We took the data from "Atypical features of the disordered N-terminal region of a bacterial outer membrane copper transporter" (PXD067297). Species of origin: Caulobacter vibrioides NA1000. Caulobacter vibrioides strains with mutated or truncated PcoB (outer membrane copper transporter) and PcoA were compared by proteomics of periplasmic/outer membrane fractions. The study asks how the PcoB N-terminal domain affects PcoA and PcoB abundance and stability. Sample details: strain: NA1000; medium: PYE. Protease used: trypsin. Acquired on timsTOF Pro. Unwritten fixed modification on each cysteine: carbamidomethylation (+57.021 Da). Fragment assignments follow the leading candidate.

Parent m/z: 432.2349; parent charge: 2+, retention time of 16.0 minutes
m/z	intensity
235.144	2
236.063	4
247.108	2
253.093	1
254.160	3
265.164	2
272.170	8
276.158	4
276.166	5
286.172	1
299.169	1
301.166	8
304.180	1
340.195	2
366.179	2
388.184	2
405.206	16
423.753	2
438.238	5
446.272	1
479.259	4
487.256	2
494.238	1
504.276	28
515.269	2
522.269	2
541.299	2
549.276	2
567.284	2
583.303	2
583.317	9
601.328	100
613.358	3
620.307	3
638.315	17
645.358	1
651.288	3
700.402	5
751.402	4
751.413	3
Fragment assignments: 235.144 (a2); 276.166 (y2); 301.166 (y5 2+); 388.184 (y3-NH3); 405.206 (y3); 487.256 (y4-NH3); 504.276 (y4); 583.317 (y5-H2O); 601.328 (y5); 700.402 (y6)
Suggested sequence: YVPVETR
ID confidence: 0.99
Close rivals: nothing close
Precursor error: +0.4 ppm | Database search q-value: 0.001 | Measured neutral mass: 862.455 Da | Order not fixed by the main ion series: T6-R7